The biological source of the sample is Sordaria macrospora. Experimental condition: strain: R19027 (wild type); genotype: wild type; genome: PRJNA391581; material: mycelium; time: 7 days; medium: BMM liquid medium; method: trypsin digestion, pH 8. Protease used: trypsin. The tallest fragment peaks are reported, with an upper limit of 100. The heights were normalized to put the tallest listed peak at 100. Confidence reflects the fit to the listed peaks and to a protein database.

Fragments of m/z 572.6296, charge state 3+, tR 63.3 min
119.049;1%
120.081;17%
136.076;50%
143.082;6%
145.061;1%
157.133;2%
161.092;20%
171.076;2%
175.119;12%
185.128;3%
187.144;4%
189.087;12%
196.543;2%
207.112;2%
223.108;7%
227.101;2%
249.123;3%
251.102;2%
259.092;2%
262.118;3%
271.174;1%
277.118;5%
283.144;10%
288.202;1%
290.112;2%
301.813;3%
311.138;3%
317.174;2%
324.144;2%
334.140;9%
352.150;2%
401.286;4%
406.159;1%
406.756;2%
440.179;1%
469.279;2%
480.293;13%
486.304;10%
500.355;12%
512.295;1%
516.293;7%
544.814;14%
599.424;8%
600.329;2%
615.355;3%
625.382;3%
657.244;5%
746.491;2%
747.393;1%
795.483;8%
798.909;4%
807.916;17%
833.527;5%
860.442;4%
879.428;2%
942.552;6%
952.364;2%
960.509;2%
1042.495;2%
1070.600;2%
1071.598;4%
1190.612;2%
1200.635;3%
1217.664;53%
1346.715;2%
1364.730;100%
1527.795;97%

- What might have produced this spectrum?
  TSYFEEFGLRPLTR 98%

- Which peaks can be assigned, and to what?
  175.119,y1
486.304,y4
406.756,y7^2+
480.293,y8^2+
544.814,y9^2+
1217.664,y10
1364.730,y11
1527.795,y12
807.916,y13^2+
189.087,b2
352.150,b3
469.279,y4-NH3
625.382,y5-NH3
795.483,y7-NH3
942.552,y8-NH3
1070.600,y9-H2O
1071.598,y9-NH3
1200.635,y10-NH3
600.329,y10-H2O^2+
1346.715,y11-H2O
798.909,y13-H2O^2+
171.076,b2-H2O
334.140,b3-H2O
161.092,a2
223.108,int(SY-CO)
249.123,int(FE-CO)
251.102,int(SY)
259.092,int(EE)
277.118,int(FE)
283.144,int(YF-CO)
311.138,int(YF)
406.159,int(FEE)
440.179,int(YFE)
120.081,imm F
136.076,imm Y

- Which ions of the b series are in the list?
  b2 and b3.

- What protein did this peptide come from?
  Dopey N-terminal domain-containing protein (SMACR_00389, A0A8S8ZNZ1), residues 394 to 407.